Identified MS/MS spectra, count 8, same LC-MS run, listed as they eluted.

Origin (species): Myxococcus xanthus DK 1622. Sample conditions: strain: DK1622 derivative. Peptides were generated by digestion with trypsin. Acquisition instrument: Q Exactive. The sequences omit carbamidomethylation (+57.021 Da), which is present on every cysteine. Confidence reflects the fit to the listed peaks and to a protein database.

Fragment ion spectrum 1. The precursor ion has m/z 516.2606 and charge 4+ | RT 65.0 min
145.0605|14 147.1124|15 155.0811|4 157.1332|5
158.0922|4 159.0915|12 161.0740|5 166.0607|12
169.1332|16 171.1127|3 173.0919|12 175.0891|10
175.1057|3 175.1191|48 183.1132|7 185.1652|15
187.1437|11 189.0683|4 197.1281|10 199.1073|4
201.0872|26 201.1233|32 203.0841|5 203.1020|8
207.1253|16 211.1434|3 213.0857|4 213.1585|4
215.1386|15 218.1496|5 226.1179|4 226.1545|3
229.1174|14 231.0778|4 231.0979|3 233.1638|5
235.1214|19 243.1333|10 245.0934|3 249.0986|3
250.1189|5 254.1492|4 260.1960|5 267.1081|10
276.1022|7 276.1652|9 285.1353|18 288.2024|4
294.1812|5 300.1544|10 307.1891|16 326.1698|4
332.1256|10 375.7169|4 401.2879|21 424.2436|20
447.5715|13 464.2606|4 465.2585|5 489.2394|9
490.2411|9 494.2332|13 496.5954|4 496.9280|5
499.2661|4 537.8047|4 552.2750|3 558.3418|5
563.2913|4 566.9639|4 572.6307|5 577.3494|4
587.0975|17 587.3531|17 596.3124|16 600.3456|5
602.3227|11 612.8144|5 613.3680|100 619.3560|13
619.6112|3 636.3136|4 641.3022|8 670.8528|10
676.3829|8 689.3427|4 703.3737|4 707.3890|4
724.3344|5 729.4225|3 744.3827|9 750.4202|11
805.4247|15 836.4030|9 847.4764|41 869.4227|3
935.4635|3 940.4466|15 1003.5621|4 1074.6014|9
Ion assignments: 175.1191 [y1]; 288.2024 [y2]; 401.2879 [y3]; 613.3680 [y5]; 307.1891 [y5 2+]; 750.4202 [y6]; 375.7169 [y6 2+]; 847.4764 [y7]; 424.2436 [y7 2+]; 1003.5621 [y9]; 1074.6014 [y10]; 537.8047 [y10 2+]; 602.3227 [y11 2+]; 670.8528 [y12 2+]; 447.5715 [y12 3+]; 744.3827 [y13 2+]; 496.5954 [y13 3+]; 572.6307 [y15 3+]; 596.3124 [y16 3+]; 145.0605 [b2]; 276.1022 [b3]; 158.0922 [y1-NH3]; 465.2585 [y8-NH3 2+]; 935.4635 [b18-H2O 2+]; 254.1492 [int(GVP)]; 300.1544 [int(AEV)]; 326.1698 [int(PDL)]; 332.1256 [int(MAE)]; 496.9280 [y13 3+ iso1]
Call: SGMAEVFHEAGVPHPDLIR
Confidence in the match: confident

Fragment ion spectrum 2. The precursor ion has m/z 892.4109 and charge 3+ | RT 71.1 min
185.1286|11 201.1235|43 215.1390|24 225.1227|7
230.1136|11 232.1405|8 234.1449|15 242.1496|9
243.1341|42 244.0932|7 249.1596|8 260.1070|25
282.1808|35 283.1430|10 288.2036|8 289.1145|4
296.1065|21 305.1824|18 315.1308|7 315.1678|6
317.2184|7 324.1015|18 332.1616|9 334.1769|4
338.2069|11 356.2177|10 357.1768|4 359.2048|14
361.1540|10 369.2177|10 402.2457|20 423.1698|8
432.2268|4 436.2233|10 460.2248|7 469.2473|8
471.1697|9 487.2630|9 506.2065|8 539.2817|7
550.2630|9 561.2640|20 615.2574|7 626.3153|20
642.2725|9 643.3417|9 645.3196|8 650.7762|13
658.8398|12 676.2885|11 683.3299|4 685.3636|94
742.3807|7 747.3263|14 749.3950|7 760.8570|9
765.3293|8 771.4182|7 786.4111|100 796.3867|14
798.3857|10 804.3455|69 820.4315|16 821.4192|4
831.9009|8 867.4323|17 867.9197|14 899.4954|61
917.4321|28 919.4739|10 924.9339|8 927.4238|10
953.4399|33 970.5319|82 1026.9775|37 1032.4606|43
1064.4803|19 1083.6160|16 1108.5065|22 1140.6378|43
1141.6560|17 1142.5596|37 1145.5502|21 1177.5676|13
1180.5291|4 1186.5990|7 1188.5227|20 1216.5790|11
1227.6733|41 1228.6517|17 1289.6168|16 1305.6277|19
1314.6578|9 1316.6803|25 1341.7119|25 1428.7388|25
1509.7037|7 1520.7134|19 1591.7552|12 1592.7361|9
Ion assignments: 234.1449 [y2]; 305.1824 [y3]; 436.2233 [y4]; 550.2630 [y5]; 798.3857 [y7]; 927.4238 [y8]; 1064.4803 [y9]; 1177.5676 [y10]; 1305.6277 [y12]; 1520.7134 [y14]; 760.8570 [y14 2+]; 1591.7552 [y15]; 796.3867 [y15 2+]; 831.9009 [y16 2+]; 924.9339 [y18 2+]; 953.4399 [y19 2+]; 1026.9775 [y20 2+]; 1108.5065 [y21 2+]; 1188.5227 [y22 2+]; 201.1235 [b2]; 460.2248 [b4]; 282.1808 [b3-H2O]; 432.2268 [a4]; 230.1136 [int(AAS)]; 244.0932 [int(GDA)]; 315.1308 [int(GDAA)]; 361.1540 [int(TVC)]; 423.1698 [int(VCY)]; 471.1697 [int(CYF)]
Call: VTVCYFGDAAASQGALHETFNMASK
Confidence in the match: confident
Probably mixed in: ALGPEPWNVAYVQPSR [z=2] - 185.1286 [b2]; 242.1496 [b3]; 359.2048 [y3]; 487.2630 [y4]; 749.3950 [y6]; 820.4315 [y7]; 1316.6803 [y11]

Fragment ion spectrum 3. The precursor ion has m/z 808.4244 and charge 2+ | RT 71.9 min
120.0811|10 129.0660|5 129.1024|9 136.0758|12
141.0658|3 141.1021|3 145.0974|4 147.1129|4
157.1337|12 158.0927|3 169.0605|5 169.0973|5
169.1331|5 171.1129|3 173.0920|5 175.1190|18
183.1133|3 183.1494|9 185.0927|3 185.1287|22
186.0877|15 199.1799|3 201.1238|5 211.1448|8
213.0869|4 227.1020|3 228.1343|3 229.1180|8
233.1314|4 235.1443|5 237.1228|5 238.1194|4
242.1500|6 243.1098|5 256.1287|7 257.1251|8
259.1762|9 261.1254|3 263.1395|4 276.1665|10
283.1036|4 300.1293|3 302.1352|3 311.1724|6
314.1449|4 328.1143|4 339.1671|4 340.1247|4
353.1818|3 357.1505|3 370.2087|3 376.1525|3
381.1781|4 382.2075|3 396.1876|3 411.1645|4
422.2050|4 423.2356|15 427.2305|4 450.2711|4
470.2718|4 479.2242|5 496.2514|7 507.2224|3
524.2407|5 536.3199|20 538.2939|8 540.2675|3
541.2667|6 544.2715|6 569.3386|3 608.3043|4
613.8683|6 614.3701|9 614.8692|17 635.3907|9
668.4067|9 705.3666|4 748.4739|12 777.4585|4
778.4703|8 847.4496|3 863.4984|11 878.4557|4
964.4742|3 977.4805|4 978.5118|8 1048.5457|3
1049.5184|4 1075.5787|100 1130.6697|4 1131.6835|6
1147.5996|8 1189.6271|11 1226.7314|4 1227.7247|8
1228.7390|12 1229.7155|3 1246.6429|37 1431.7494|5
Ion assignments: 175.1190 [y1]; 276.1665 [y2]; 423.2356 [y3]; 536.3199 [y4]; 635.3907 [y5]; 748.4739 [y6]; 863.4984 [y7]; 1075.5787 [y9]; 538.2939 [y9 2+]; 1189.6271 [y10]; 1246.6429 [y11]; 185.1287 [b2]; 242.1500 [b3]; 370.2087 [b4]; 427.2305 [b5]; 158.0927 [y1-NH3]; 353.1818 [b4-NH3]; 157.1337 [a2]; 129.0660 [int(AG)]; 185.0927 [int(PD-CO)]; 186.0877 [int(GQ)]; 201.1238 [int(DL-CO)]; 213.0869 [int(PD)]; 229.1180 [int(DL)]; 243.1098 [int(GQG)]; 257.1251 [int(AGQ)]; 300.1293 [int(QGN)]; 314.1449 [int(AGQG)]; 328.1143 [int(PDD)]; 357.1505 [int(GQGN)]; 540.2675 [int(PDDLV)]; 120.0811 [imm F]
Call: LAGQGNPDDLVLFTR
Confidence in the match: confident
Probably mixed in: APSMPPIAAPPLPPTR [z=2] - 169.0973 [b2]; 256.1287 [b3]; 470.2718 [y4]; 777.4585 [y7]; 1226.7314 [y12]

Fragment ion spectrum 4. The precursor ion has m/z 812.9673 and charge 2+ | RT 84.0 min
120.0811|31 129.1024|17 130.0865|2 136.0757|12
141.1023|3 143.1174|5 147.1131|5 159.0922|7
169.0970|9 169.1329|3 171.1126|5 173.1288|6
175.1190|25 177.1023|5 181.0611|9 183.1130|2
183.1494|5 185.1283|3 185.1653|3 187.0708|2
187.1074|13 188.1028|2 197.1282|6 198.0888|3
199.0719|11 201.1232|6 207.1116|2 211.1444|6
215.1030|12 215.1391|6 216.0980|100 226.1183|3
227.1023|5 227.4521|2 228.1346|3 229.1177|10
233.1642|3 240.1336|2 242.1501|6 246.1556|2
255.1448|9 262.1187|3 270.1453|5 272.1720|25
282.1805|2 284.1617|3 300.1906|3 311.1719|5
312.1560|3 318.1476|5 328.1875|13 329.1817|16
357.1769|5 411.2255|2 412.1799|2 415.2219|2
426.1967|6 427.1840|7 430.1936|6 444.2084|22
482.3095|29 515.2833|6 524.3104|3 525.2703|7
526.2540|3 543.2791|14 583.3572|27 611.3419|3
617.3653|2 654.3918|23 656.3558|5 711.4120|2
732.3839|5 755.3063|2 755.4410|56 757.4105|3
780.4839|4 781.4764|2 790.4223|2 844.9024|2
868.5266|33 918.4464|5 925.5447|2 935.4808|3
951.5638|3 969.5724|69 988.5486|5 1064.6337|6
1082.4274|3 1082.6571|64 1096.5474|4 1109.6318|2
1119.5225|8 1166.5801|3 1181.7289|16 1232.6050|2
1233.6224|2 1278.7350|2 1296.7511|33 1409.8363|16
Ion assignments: 175.1190 [y1]; 272.1720 [y2]; 482.3095 [y4]; 583.3572 [y5]; 654.3918 [y6]; 755.4410 [y7]; 868.5266 [y8]; 969.5724 [y9]; 1082.6571 [y10]; 1181.7289 [y11]; 1296.7511 [y12]; 1409.8363 [y13]; 216.0980 [b2]; 329.1817 [b3]; 444.2084 [b4]; 543.2791 [b5]; 656.3558 [b6]; 757.4105 [b7]; 255.1448 [y2-NH3]; 951.5638 [y9-H2O]; 1278.7350 [y12-H2O]; 198.0888 [b2-H2O]; 199.0719 [b2-NH3]; 311.1719 [b3-H2O]; 312.1560 [b3-NH3]; 426.1967 [b4-H2O]; 427.1840 [b4-NH3]; 525.2703 [b5-H2O]; 526.2540 [b5-NH3]; 188.1028 [a2]; 515.2833 [a5]; 183.1494 [int(PI-CO)]; 187.1074 [int(DV-CO)]; 197.1282 [int(LT-H2O)]; 201.1232 [int(ID-CO)]; 211.1444 [int(PI)]; 215.1030 [int(DV)]; 215.1391 [int(LT)]; 229.1177 [int(ID)]; 242.1501 [int(QI)]; 270.1453 [int(ATP)]; 328.1875 [int(IDV)]; 357.1769 [int(QID)]
Call: SQIDVLTLTATPIPR
Confidence in the match: confident

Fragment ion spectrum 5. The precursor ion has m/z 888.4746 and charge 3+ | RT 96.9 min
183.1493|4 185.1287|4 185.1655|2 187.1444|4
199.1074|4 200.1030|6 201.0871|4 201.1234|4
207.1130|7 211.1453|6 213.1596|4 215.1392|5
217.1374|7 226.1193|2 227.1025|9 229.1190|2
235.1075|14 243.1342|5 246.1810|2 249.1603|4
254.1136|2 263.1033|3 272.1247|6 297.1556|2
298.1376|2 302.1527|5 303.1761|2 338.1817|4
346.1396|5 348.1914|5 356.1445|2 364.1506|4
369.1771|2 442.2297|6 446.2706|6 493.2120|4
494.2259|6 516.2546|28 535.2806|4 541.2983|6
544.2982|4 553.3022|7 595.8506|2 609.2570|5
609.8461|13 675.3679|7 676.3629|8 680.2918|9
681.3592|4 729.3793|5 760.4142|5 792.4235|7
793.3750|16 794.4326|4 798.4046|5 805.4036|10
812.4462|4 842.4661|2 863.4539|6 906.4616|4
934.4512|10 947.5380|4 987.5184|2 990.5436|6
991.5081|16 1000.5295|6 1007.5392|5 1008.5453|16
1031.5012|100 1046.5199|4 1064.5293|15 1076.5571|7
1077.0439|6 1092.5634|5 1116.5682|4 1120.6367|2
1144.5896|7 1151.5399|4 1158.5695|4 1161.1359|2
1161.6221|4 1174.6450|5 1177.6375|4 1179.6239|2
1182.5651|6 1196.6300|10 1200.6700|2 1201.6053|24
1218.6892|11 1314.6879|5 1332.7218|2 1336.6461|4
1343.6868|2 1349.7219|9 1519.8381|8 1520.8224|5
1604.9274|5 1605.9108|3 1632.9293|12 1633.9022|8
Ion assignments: 446.2706 [y4]; 676.3629 [y6]; 805.4036 [y7]; 934.4512 [y8]; 1031.5012 [y9]; 516.2546 [y9 2+]; 1144.5896 [y10]; 1201.6053 [y11]; 1314.6879 [y12]; 1161.1359 [y21 2+]; 1196.6300 [y22 2+]; 201.0871 [b2]; 272.1247 [b3]; 798.4046 [b8]; 1008.5453 [b10]; 553.3022 [b11 2+]; 1218.6892 [b12]; 609.8461 [b12 2+]; 1349.7219 [b13]; 675.3679 [b13 2+]; 1519.8381 [b15]; 760.4142 [b15 2+]; 1632.9293 [b16]; 254.1136 [b3-H2O]; 990.5436 [b10-H2O]; 991.5081 [b10-NH3]; 544.2982 [b11-H2O 2+]; 1200.6700 [b12-H2O]; 1332.7218 [b13-NH3]; 1604.9274 [a16]; 183.1493 [int(PL-CO)]; 199.1074 [int(PE-CO)]; 200.1030 [int(AAG)]; 201.1234 [int(LS)]; 211.1453 [int(PL)]; 215.1392 [int(LE-CO)]; 227.1025 [int(PE)]; 243.1342 [int(LE)]; 302.1527 [int(MLG)]; 356.1445 [int(PEE)]
Call: EAAAGLERPLPLMLGLPEETELSAR
Confidence in the match: confident

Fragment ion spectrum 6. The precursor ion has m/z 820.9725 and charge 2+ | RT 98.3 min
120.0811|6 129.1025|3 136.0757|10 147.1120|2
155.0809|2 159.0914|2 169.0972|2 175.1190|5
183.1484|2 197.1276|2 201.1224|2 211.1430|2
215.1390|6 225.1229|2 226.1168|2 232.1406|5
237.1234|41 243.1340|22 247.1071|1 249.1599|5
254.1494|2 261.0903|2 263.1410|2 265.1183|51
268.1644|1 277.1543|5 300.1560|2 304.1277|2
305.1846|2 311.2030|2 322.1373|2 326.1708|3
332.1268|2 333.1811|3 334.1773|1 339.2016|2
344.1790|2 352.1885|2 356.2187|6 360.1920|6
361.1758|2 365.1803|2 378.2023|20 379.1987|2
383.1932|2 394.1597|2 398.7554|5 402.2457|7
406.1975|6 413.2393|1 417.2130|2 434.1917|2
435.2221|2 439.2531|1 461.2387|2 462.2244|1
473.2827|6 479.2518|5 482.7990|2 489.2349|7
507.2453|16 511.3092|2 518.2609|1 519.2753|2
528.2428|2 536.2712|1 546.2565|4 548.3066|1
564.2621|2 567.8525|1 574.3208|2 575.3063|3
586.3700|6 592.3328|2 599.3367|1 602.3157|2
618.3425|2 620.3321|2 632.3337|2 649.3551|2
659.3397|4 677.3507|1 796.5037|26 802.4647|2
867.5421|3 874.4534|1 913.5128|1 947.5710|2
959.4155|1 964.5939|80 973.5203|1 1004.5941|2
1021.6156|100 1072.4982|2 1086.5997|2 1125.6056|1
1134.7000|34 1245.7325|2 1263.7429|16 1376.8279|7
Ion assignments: 175.1190 [y1]; 232.1406 [y2]; 402.2457 [y4]; 473.2827 [y5]; 586.3700 [y6]; 796.5037 [y8]; 398.7554 [y8 2+]; 867.5421 [y9]; 964.5939 [y10]; 482.7990 [y10 2+]; 1021.6156 [y11]; 511.3092 [y11 2+]; 1134.7000 [y12]; 567.8525 [y12 2+]; 1263.7429 [y13]; 1376.8279 [y14]; 265.1183 [b2]; 378.2023 [b3]; 507.2453 [b4]; 620.3321 [b5]; 677.3507 [b6]; 947.5710 [y10-NH3]; 1004.5941 [y11-NH3]; 1245.7325 [y13-H2O]; 247.1071 [b2-H2O]; 360.1920 [b3-H2O]; 489.2349 [b4-H2O]; 602.3157 [b5-H2O]; 659.3397 [b6-H2O]; 237.1234 [a2]; 479.2518 [a4]; 592.3328 [a5]; 649.3551 [a6]; 155.0809 [int(GP)]; 169.0972 [int(PA)]; 183.1484 [int(PI-CO)]; 211.1430 [int(PI)]; 215.1390 [int(LE-CO)]; 225.1229 [int(LE-H2O)]; 226.1168 [int(GPA)]; 243.1340 [int(LE)]; 249.1599 [int(YL-CO)]; 268.1644 [int(LGP)]; 277.1543 [int(YL)]; 300.1560 [int(ELG)]; 339.2016 [int(LGPA)]; 356.2187 [int(LEL)]; 406.1975 [int(YLE)]; 413.2393 [int(LELG)]; 136.0757 [imm Y]
Call: TYLELGPAPILAGIGR
Confidence in the match: confident

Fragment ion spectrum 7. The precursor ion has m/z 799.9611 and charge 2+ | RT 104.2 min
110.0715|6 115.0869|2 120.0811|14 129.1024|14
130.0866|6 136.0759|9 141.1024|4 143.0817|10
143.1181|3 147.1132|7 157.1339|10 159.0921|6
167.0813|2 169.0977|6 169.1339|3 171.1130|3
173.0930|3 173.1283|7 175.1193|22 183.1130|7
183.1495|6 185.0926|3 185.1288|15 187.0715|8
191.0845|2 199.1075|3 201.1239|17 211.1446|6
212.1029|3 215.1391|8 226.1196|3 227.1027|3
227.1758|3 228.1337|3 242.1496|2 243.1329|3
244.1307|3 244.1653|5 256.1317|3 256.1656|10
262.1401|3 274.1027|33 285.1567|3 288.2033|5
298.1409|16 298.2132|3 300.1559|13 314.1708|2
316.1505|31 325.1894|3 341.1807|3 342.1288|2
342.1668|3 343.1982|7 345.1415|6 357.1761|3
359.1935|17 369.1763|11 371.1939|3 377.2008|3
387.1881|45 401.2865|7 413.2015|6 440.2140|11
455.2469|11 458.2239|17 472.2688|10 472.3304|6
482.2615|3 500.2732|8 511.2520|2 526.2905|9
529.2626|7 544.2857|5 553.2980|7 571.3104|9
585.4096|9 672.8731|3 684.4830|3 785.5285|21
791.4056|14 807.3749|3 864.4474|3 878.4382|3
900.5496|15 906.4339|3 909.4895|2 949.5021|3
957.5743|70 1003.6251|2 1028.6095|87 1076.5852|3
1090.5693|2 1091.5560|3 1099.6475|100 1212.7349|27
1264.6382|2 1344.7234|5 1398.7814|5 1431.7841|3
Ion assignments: 175.1193 [y1]; 288.2033 [y2]; 401.2865 [y3]; 472.3304 [y4]; 585.4096 [y5]; 684.4830 [y6]; 785.5285 [y7]; 900.5496 [y8]; 957.5743 [y9]; 1028.6095 [y10]; 1099.6475 [y11]; 1212.7349 [y12]; 201.1239 [b2]; 316.1505 [b3]; 387.1881 [b4]; 500.2732 [b5]; 571.3104 [b6]; 183.1130 [b2-H2O]; 298.1409 [b3-H2O]; 369.1763 [b4-H2O]; 482.2615 [b5-H2O]; 553.2980 [b6-H2O]; 173.1283 [a2]; 359.1935 [a4]; 115.0869 [int(AA-CO)]; 143.0817 [int(AA)]; 157.1339 [int(AL-CO)]; 185.1288 [int(AL)]; 187.0715 [int(DA)]; 227.1758 [int(LI)]; 256.1656 [int(ALA)]; 274.1027 [int(SDA)]; 298.2132 [int(LAL)]; 300.1559 [int(DAL)]; 345.1415 [int(AGDT)]; 371.1939 [int(DALA)]
Call: LSDALAAGDTVLALIR
Confidence in the match: confident

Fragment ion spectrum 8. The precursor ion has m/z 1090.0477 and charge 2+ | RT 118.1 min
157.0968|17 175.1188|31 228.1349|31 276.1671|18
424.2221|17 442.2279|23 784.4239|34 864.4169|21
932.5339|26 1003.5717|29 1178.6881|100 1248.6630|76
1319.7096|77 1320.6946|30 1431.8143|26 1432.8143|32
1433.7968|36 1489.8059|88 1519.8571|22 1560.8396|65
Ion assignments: 175.1188 [y1]; 932.5339 [y10]; 1003.5717 [y11]; 1248.6630 [y14]; 1319.7096 [y15]; 1432.8143 [y16]; 1489.8059 [y17]; 1560.8396 [y18]; 228.1349 [int(VAG)]
Call: GDFPMAAGLASSAAGFAALAVAGR
Confidence in the match: probable